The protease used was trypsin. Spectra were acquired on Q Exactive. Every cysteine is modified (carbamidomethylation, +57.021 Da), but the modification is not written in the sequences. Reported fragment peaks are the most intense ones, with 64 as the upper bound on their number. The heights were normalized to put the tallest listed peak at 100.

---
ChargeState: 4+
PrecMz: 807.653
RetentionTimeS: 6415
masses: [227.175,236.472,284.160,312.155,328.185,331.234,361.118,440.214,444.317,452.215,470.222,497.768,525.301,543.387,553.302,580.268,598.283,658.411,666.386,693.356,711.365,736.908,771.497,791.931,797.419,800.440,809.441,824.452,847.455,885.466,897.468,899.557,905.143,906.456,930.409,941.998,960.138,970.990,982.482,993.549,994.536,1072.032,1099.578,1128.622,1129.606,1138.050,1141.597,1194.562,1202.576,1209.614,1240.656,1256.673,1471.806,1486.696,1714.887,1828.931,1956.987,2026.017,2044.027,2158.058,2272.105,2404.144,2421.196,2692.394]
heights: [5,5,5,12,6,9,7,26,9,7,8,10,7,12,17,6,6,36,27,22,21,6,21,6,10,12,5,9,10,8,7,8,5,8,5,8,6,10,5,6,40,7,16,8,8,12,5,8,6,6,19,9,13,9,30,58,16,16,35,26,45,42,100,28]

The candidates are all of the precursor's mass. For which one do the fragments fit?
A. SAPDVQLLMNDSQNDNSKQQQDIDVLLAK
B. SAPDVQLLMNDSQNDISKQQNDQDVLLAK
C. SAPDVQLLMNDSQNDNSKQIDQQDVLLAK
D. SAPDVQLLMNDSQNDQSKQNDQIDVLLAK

D. b and y ion matches: 16 for A, 15 for B, 15 for C and 20 for D.

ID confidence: 0.99
Fragment matches: internal LL (227.175); internal PDV (312.155); internal IDV (328.185); y3 (331.234); internal MND (361.118); internal PDVQ (440.214); y4 (444.317); b5-H2O (452.215); b5 (470.222); y5 (543.387); b6-H2O (580.268); b6 (598.283); y6 (658.411); internal PDVQLL (666.386); b7-H2O (693.356); b7 (711.365); y7 (771.497); y14-NH3^2+ (791.931); y14^2+ (800.440); b8 (824.452); y8 (899.557); y16-NH3^2+ (906.456); y10 (1128.622); y21^2+ (1202.576); y11 (1256.673); y13 (1471.806); y15 (1714.887); y16 (1828.931); y17 (1956.987); y18-H2O (2026.017); y18 (2044.027); y21 (2404.144)